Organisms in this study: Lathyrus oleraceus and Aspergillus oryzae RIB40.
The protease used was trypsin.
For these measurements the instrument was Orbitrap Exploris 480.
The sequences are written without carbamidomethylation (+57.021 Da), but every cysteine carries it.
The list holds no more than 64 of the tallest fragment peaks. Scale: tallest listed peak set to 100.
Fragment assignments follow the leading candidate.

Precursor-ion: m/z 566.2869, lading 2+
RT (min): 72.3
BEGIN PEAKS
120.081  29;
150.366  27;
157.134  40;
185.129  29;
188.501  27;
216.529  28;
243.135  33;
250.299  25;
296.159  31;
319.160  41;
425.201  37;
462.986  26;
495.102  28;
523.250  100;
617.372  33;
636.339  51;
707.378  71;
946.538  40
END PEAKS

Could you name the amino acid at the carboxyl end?
K = lysine.

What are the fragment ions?
120.081: immonium F | 157.134: internal AL-CO | 185.129: internal AL | 243.135: internal LE | 296.159: b3 | 319.160: y3 | 425.201: b4 | 523.250: y5 | 636.339: y6 | 707.378: y7

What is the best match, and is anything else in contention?
* [-17.0265]-QALEALGFGDK (confidence 99%)

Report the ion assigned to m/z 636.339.
The ion y6 accounts for m/z 636.339: the last 6 residues (LGFGDK), charge 1+.

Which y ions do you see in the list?
y3, y5, y6 and y7.